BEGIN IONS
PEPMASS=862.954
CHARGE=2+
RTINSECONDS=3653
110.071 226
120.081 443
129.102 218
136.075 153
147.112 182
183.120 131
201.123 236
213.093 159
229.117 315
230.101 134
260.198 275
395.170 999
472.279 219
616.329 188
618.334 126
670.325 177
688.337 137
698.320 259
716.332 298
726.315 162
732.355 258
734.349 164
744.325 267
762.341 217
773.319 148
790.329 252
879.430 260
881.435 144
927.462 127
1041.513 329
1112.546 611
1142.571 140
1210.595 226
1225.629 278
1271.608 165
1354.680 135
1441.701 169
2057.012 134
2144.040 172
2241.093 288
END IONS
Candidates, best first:
  LGLSELANNYLTFNR - very likely
Mods: none; Monoisotopic mass: 1723.8893 Da; Backbone bonds with an ion: 6 of 14; Precursor neutral mass: 1723.893 Da
Peak assignments:
y7 927.462
y8 1041.513
y9 1112.546
y10 1225.629
y11 1354.680
y12 1441.701
immonium F 120.081
immonium Y 136.075

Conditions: Proteins were cut into peptides with trypsin.